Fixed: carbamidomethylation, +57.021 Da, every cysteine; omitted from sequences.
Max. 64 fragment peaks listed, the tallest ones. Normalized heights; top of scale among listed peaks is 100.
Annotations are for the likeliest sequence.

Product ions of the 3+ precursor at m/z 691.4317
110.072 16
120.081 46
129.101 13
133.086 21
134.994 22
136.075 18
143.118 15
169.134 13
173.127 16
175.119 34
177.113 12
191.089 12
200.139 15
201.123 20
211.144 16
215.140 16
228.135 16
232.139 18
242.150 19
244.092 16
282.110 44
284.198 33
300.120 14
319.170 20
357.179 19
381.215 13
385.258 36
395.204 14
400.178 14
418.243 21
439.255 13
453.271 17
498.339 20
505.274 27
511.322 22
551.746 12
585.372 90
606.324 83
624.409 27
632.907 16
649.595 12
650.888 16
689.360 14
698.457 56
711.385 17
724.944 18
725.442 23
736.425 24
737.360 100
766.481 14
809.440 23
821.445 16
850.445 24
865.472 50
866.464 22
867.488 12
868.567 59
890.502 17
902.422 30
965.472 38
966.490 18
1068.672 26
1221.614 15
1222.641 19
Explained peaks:
175.119,y1 +R
385.258,y3 +PL
498.339,y4 +L
585.372,y5 +S
698.457,y6 +L
868.567,y8 +GL
1068.672,y10 +SL
632.907,y12(2+) +PV
724.944,y14(2+) +PS
284.198,b3 +GLI
511.322,b5 +LN
624.409,b6 +L
143.118,a2
381.215,int PSPV
725.442,y14(2+) 13C
Best match: GLILNLPSPVSLGLLSLPLR [very high, 99%]
Modified residues: none; Elemental formula: C97H170N24O25; Intensity explained: 31%; Bonds covered: 11 of 19; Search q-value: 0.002; Termini: one end was not made by the enzyme; Order not fixed by the main ion series: G1-I3, L4-N5, P7-S8, P9-V10, S11-L12, G13-L14, P18-L19

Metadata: This one is from Homo sapiens. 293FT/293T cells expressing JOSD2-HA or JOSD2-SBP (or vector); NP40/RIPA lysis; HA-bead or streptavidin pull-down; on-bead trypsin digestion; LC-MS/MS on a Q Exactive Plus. Sample conditions: material: cell lysate affinity pull-down. Enzyme used for proteolysis: trypsin. The peptide ions were fragmented by HCD; the mass spectrometer was Q Exactive Plus.